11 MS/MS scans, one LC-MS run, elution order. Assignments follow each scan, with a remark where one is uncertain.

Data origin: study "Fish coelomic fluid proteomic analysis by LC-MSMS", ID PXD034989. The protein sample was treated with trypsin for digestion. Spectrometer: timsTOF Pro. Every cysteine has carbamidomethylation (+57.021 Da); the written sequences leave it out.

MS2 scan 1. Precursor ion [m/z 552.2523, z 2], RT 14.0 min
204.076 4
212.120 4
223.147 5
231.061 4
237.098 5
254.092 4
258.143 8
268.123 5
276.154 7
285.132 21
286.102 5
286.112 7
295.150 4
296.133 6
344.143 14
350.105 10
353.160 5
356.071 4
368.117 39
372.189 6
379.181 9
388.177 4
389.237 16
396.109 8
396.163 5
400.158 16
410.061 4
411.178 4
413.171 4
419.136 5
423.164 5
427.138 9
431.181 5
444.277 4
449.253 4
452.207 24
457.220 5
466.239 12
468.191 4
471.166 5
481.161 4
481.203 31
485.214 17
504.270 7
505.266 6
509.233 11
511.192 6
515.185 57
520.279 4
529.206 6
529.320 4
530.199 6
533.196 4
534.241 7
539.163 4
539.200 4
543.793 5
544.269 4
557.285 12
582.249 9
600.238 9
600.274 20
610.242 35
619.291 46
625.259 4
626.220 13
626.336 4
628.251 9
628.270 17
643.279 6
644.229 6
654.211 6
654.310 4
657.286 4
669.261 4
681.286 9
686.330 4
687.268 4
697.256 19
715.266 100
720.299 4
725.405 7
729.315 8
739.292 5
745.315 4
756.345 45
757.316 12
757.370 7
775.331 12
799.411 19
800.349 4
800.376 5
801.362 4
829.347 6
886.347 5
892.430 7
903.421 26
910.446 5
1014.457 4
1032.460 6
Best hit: AEFHDDIEK
P(correct): 0.99
Modified residues: none | Bond coverage: 7 of 8 | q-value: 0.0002 | Stretches of unproven order: E8-K9
Peak identities: {"276.154": "y2", "389.237": "y3", "504.270": "y4", "619.291": "y5", "756.345": "y6", "903.421": "y7", "452.207": "y7++", "1032.460": "y8", "485.214": "b4", "600.238": "b5", "715.266": "b6", "258.143": "y2-H2O", "1014.457": "y8-H2O", "697.256": "b6-H2O", "457.220": "a4", "687.268": "a6", "344.143": "internal-DDI", "368.117": "internal-HDD", "400.158": "internal-FHD", "481.203": "internal-HDDI", "515.185": "internal-FHDD"}

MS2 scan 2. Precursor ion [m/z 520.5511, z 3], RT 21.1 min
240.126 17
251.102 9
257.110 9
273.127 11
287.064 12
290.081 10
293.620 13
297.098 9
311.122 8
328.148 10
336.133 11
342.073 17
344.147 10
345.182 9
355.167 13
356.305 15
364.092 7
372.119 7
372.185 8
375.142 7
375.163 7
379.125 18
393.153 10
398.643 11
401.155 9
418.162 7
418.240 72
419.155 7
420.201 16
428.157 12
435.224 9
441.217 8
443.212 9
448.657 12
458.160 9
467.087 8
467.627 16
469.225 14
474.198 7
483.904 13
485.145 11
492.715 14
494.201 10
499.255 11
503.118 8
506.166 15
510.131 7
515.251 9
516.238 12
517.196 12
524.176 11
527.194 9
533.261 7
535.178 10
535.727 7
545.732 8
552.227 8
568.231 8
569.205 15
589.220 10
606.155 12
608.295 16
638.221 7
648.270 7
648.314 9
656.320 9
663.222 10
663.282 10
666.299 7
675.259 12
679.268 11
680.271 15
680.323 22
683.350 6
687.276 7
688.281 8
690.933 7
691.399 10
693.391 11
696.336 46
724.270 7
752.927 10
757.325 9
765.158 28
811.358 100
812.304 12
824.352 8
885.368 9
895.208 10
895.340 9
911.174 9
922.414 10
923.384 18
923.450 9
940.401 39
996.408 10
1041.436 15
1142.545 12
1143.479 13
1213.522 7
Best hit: WCATTEDYDRDK
P(correct): 0.99
Modified residues: only the fixed ones | Bond coverage: 9 of 11 | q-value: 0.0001 | Stretches of unproven order: R10-K12
Peak identities: {"418.240": "y3", "533.261": "y4", "696.336": "y5", "811.358": "y6", "940.401": "y7", "1041.436": "y8", "1213.522": "y10", "687.276": "y11++", "418.162": "b3", "515.251": "y4-H2O", "516.238": "y4-NH3", "923.384": "y7-NH3"}

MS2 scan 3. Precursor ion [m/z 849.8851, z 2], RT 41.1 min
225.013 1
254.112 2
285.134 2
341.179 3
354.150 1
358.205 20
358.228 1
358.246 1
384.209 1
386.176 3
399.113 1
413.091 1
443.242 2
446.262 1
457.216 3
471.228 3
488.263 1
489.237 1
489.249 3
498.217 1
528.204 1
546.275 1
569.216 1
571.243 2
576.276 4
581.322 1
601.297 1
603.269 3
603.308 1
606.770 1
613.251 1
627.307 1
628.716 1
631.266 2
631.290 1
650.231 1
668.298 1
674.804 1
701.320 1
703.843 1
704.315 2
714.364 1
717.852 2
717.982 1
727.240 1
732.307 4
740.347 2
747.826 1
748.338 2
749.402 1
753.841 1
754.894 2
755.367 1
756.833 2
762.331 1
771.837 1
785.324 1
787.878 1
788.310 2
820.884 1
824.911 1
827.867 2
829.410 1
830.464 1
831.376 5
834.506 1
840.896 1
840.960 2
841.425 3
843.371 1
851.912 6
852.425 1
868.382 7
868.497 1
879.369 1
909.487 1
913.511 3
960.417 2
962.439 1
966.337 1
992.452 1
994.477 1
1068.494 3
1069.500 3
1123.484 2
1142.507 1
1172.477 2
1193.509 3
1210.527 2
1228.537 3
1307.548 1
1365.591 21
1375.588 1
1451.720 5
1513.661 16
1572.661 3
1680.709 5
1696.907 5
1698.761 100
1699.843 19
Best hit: SVFHCTVEYSMPNK
P(correct): 0.99
Modified residues: only the fixed ones | Bond coverage: 10 of 13 | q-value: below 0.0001 | Stretches of unproven order: S1-V2, P12-K14
Peak identities: {"358.205": "y3", "489.249": "y4", "576.276": "y5", "868.382": "y7", "1068.494": "y9", "1228.537": "y10", "1365.591": "y11", "756.833": "y12++", "471.228": "b4", "631.266": "b5", "732.307": "b6", "831.376": "b7", "960.417": "b8", "1123.484": "b9", "1210.527": "b10", "341.179": "y3-NH3", "747.826": "y12-H2O++", "613.251": "b5-H2O", "603.269": "a5", "704.315": "a6", "1698.761": "prec", "1069.500": "y9 13C"}

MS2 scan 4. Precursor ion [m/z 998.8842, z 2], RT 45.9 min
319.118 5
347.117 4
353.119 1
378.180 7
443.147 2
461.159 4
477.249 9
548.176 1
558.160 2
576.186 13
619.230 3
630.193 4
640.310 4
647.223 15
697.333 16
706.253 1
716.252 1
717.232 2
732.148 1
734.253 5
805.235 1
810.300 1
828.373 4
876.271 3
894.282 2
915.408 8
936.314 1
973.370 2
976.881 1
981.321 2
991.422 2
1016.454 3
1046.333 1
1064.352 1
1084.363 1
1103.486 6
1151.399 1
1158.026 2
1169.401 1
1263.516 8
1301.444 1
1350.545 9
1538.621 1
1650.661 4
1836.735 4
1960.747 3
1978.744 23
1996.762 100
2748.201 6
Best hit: CWNDASCSTSMGYVCAK
P(correct): 0.99
Modified residues: only the fixed ones | Bond coverage: 14 of 16 | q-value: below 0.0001 | Stretches of unproven order: C15-K17
Peak identities: {"378.180": "y3", "477.249": "y4", "640.310": "y5", "697.333": "y6", "828.373": "y7", "915.408": "y8", "1016.454": "y9", "1103.486": "y10", "1263.516": "y11", "1350.545": "y12", "1650.661": "y15", "1836.735": "y16", "347.117": "b2", "461.159": "b3", "576.186": "b4", "647.223": "b5", "734.253": "b6", "894.282": "b7", "981.321": "b8", "1169.401": "b10", "443.147": "b3-H2O", "630.193": "b5-NH3", "716.252": "b6-H2O", "717.232": "b6-NH3", "876.271": "b7-H2O", "1064.352": "b9-H2O", "1151.399": "b10-H2O", "319.118": "a2", "619.230": "a5", "1996.762": "prec"}

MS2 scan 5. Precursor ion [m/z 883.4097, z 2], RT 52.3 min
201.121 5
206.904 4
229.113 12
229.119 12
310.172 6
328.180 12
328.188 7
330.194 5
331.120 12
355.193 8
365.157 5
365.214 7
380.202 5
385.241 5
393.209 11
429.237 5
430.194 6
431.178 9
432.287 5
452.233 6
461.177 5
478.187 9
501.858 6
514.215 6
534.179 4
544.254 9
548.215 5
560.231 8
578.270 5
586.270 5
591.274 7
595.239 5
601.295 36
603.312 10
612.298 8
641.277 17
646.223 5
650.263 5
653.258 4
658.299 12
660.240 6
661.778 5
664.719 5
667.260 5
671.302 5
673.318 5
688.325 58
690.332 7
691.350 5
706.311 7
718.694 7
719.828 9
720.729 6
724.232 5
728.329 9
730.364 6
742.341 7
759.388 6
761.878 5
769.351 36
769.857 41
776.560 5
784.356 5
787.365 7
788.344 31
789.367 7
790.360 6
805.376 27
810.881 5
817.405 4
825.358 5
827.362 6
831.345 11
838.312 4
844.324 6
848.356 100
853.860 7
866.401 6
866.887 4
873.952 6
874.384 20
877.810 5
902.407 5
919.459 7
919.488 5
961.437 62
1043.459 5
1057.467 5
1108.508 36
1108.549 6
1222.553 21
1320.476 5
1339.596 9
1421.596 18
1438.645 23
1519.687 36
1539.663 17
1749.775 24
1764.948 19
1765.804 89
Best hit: EVVTDNFLCSGGNEPK
P(correct): 0.99
Modified residues: only the fixed ones | Bond coverage: 10 of 15 | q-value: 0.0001 | Stretches of unproven order: E1-V2, G12-K16
Peak identities: {"601.295": "y6", "688.325": "y7", "848.356": "y8", "961.437": "y9", "1108.508": "y10", "1438.645": "y13", "719.828": "y13++", "769.351": "y14++", "229.119": "b2", "328.188": "b3", "429.237": "b4", "544.254": "b5", "658.299": "b6", "805.376": "b7", "1222.553": "b11", "355.193": "y3-H2O", "671.302": "y7-NH3", "831.345": "y8-NH3", "1421.596": "y13-NH3", "1519.687": "y14-H2O", "310.172": "b3-H2O", "641.277": "b6-NH3", "787.365": "b7-H2O", "788.344": "b7-NH3", "201.121": "a2", "1765.804": "prec", "430.194": "internal-VTDN", "769.857": "y14++ 13C"}

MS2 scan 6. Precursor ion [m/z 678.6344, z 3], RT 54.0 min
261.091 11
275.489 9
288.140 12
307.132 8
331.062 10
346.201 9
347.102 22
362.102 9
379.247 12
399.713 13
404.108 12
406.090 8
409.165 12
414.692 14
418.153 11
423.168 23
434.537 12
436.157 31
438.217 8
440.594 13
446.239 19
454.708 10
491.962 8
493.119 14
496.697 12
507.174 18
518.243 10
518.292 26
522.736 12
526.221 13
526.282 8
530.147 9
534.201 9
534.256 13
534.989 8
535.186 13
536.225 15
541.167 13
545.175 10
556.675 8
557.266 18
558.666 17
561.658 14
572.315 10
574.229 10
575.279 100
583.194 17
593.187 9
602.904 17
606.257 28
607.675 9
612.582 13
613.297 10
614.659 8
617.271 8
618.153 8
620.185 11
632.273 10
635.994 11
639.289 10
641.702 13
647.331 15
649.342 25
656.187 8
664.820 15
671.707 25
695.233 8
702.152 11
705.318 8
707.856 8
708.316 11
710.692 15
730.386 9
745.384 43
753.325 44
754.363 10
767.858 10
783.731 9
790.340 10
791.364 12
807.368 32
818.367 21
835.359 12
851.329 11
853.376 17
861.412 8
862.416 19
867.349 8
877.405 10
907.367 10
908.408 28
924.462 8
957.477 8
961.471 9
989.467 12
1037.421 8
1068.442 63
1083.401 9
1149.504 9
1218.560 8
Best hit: QYMESTLICTCEGASGVK
P(correct): 0.90
Modified residues: only the fixed ones | Bond coverage: 7 of 17 | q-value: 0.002 | Stretches of unproven order: Q1-M3, E4-L7, G13-K18
Peak identities: {"518.292": "y6", "647.331": "y7", "807.368": "y8", "908.408": "y9", "454.708": "y9++", "1068.442": "y10", "423.168": "b3", "853.376": "b7", "790.340": "y8-NH3", "526.221": "y10-NH3++", "639.289": "y12-NH3++", "534.201": "b4-H2O", "535.186": "b4-NH3", "835.359": "b7-H2O"}

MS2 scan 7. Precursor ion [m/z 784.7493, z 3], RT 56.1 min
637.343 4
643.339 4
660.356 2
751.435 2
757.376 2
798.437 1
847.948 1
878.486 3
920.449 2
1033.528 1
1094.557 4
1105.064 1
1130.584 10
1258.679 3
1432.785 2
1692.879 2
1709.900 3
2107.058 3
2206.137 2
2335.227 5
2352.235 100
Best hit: RGYIFIQTDKPIYNPGENVK
P(correct): 0.99
Modified residues: none | Bond coverage: 10 of 19 | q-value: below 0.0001 | Stretches of unproven order: R1-F5, I6-Q7, T8-D9, P15-N18
Peak identities: {"643.339": "y6", "757.376": "y7", "920.449": "y8", "1033.528": "y9", "1130.584": "y10", "1258.679": "y11", "637.343": "b5", "878.486": "b7", "1094.557": "b9", "660.356": "b11++", "1432.785": "b12", "798.437": "b13++", "1709.900": "b14", "2107.058": "b18", "2206.137": "b19", "1692.879": "b14-NH3", "2352.235": "prec"}

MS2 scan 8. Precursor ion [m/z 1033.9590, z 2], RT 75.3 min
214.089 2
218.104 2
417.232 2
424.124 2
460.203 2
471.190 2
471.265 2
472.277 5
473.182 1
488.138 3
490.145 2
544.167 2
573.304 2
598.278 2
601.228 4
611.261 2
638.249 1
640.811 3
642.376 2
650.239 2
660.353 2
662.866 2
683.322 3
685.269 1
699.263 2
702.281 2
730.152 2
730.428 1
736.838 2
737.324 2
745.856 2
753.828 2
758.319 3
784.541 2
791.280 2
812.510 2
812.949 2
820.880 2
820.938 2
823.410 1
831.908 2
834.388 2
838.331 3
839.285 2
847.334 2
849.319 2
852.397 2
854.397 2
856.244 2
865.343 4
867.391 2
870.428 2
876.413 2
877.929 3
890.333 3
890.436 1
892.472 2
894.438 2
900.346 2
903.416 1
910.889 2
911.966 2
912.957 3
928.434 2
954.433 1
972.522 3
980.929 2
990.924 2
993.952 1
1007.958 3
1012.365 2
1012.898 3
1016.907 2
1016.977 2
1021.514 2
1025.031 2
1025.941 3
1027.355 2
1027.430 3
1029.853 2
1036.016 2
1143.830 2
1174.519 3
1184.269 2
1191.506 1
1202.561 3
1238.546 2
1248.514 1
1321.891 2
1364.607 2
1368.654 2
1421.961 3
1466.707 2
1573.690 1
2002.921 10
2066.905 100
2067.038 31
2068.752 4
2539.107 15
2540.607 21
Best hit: DPDCITYM(ox)YYSAVDPIK
P(correct): 0.90
Modified residues: oxidation on M8 | Bond coverage: 8 of 16 | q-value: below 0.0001 | Stretches of unproven order: D1-C4, Y10-S11, A12-V13, D14-K17
Peak identities: {"472.277": "y4", "642.376": "y6", "892.472": "y8", "1202.561": "y10", "683.322": "y11++", "1466.707": "y12", "488.138": "b4", "601.228": "b5", "702.281": "b6", "865.343": "b7", "1012.365": "b8", "847.334": "b7-H2O", "2066.905": "prec"}

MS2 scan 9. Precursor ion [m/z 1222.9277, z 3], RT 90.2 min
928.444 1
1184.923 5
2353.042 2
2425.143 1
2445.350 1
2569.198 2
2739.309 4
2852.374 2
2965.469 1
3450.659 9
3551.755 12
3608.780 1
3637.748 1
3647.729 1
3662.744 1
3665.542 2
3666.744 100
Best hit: TDPCEVILGITLEETECHIVNPKPLDQCETR
P(correct): 0.60
Peak identities: {"2569.198": "y21", "2739.309": "y23", "2852.374": "y24", "2965.469": "y25", "3450.659": "y29", "928.444": "b8", "3666.744": "prec"}

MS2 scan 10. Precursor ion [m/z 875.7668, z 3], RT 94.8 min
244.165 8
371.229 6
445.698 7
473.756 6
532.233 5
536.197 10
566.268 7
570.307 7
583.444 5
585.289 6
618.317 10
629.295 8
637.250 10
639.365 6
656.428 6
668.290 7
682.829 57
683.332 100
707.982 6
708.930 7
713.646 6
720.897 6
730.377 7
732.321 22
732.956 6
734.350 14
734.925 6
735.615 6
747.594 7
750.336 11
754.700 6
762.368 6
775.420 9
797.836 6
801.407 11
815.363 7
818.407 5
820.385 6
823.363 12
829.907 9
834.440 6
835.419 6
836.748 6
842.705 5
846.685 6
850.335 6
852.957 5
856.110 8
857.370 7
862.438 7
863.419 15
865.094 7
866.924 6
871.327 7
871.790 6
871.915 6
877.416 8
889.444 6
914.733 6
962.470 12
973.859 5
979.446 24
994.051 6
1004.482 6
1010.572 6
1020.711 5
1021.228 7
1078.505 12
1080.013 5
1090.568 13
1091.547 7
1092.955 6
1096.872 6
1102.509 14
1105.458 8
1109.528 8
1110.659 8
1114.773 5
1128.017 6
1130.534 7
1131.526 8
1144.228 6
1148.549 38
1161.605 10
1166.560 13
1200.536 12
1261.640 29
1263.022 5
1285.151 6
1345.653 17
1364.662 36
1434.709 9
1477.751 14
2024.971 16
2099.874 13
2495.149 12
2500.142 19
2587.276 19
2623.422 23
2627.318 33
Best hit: TDATM(ox)TILDIGLPTGFEVEETDLK
P(correct): 0.90
Modified residues: oxidation on M5 | Bond coverage: 11 of 23 | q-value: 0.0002 | Stretches of unproven order: T1-M5, D9-I10, P13-T14, E17-V18, E19-K24
Peak identities: {"734.350": "y6", "962.470": "y8", "1109.528": "y9", "1166.560": "y10", "1364.662": "y12", "682.829": "y12++", "1477.751": "y13", "536.197": "b5", "637.250": "b6", "750.336": "b7", "863.419": "b8", "1091.547": "b10", "1148.549": "b11", "1261.640": "b12", "730.377": "y13-H2O++", "732.321": "b7-H2O", "1130.534": "b11-H2O", "835.419": "a8"}

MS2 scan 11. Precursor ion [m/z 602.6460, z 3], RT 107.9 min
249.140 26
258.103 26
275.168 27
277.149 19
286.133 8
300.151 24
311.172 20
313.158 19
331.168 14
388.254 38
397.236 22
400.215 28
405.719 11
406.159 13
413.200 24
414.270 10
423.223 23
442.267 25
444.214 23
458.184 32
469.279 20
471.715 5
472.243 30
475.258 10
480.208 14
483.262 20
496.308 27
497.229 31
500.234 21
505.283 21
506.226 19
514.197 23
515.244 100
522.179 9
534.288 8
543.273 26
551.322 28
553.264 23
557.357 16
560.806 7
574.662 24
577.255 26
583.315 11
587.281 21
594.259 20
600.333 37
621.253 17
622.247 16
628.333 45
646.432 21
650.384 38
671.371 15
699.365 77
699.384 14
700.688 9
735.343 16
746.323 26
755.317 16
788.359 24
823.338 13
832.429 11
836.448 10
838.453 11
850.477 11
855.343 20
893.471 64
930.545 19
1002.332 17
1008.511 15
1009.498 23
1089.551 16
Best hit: KEADALAVDGGEVYIAGK
P(correct): 0.99
Modified residues: none | Bond coverage: 11 of 17 | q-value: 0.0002 | Stretches of unproven order: K1-D4, G11-E12, A16-K18
Peak identities: {"275.168": "y3", "388.254": "y4", "551.322": "y5", "650.384": "y6", "836.448": "y8", "893.471": "y9", "1008.511": "y10", "444.214": "b4", "515.244": "b5", "628.333": "b6", "699.365": "b7", "534.288": "y5-NH3", "1089.551": "y11-H2O", "311.172": "b3-H2O", "497.229": "b5-H2O", "1009.498": "b11-H2O", "600.333": "a6", "671.371": "a7"}